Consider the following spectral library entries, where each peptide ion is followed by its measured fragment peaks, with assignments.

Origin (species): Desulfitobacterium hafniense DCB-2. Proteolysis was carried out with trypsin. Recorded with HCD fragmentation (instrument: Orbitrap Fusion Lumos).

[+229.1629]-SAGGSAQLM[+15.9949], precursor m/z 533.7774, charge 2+
(100.113,491)
(101.072,812) immonium Q
(102.056,775) y1-CH4SO
(110.072,1687)
(116.071,1882)
(120.081,689)
(136.077,819)
(146.082,710)
(149.027,1050)
(166.049,558)
(166.054,10000) y1
(173.129,1104)
(178.252,6958)
(215.140,2360) y2-CH4SO
(230.171,2520) intact tag
(246.157,776)
(279.139,3228) y2
(286.157,1260)
(317.203,853) b1
(345.622,481)
(376.279,563)
(388.242,1755) b2
(429.671,575)
(445.262,1322) b3
(453.823,593)
(502.286,2378) b4
(520.938,476)
(545.315,475)
(561.323,2300) a5
(571.308,2927) b5-H2O
(580.082,490)
(589.318,7856) b5
(632.360,2920) a6
(660.356,4863) b6
(677.383,3306)
(687.538,506)
(760.419,2323) a7
(788.415,6279) b7
(856.475,933)
(906.522,562)
Probability correct: 99%

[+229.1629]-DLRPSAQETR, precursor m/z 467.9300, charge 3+
(112.088,1875) immonium R-NH3
(115.087,1575)
(116.071,1401)
(158.093,2716) y1-NH3
(175.120,5325) y1
(178.250,831)
(230.172,1715) intact tag
(253.167,3511)
(259.142,1404) y2-NH3
(270.194,1120) int(LR)
(273.214,2478)
(276.168,9790) y2
(307.697,2077) b3^2
(345.199,10000) b1
(376.278,949)
(394.701,1020) y7^2
(405.212,1103) y3
(421.261,1726)
(430.289,870) a2
(435.258,1253) b6^2
(458.284,2460) b2
(475.311,2449)
(485.291,2266)
(499.288,2205) b7^2
(516.244,851) y4-NH3
(529.294,7512) y9^2
(529.795,7943) y9^2 13C
(533.271,1612) y4
(549.812,3616)
(563.810,2417) b8^2
(569.364,920)
(572.365,874)
(597.359,4178) b3-NH3
(604.308,2325) y5
(622.827,1312)
(653.376,854)
(691.340,3229) y6
(754.425,1410)
(782.420,1330)
(788.393,8654) y7
Probability correct: 99%

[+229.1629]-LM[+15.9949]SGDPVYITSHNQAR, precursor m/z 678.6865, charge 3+
(110.072,987) immonium H
(136.077,5317) immonium Y
(169.135,1655) int(PV-CO)
(175.120,982) y1
(197.130,668) int(PV)
(225.100,549) int(SH)
(230.172,928) intact tag
(249.162,1008)
(252.111,484) int(HN)
(260.090,665) int(SGD)
(313.164,727) y5^2
(315.262,746) a1
(343.257,1193) b1
(360.195,475) int(PVY)
(374.218,481) y3
(407.205,441) y7^2
(423.719,530)
(471.234,522) y4-NH3
(488.261,1620) y4
(490.294,1190) b2
(570.350,493) b4-CH4SO
(625.321,1620) y5
(634.348,566) b4
(685.377,7510) b5-CH4SO
(712.353,2817) y6
(749.375,10000) b5
(769.375,426)
(782.430,679) b6-CH4SO
(796.378,493) y7-NH3
(813.402,6230) y7
(846.429,854) b6
(853.504,929)
(881.499,1752) b7-CH4SO
(917.503,874) a7
(926.486,3455) y8
(945.498,3076) b7
(1044.563,578) b8-CH4SO
(1072.529,452) y9-NH3
(1089.550,4163) y9
(1108.562,674) b8
Probability correct: 99%

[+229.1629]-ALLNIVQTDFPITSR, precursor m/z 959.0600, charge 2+
(175.120,1641) y1
(178.255,825)
(183.150,663) int(PI-CO)
(211.145,542) int(PI)
(228.135,1044) int(LN)
(230.171,3662) intact tag
(262.152,511) y2
(273.213,2244) a1
(301.209,5249) b1
(312.193,673) int(PIT)
(341.220,836) int(LLN)
(346.173,733) y3-NH3
(363.200,565) y3
(386.298,1814) a2
(414.294,4949) b2
(499.383,725) a3
(527.378,3196) b3
(556.311,1078) y5-NH3
(573.338,1808) y5
(613.427,613) a4
(641.422,6167) b4
(703.381,748) y6-NH3
(720.407,10000) y6
(726.512,1088) a5
(754.506,3574) b5
(835.433,581) y7
(853.575,2252) b6
(936.482,782) y8
(981.635,697) b7
(1064.542,1382) y9
(1163.609,2347) y10
(1197.708,1992) b9
(1276.694,945) y11
(1390.736,2103) y12
(1503.821,1294) y13
(1616.907,768) y14
(1758.978,582)
(1759.978,1005)
(1761.988,542)
(1762.987,711)
Probability correct: 99%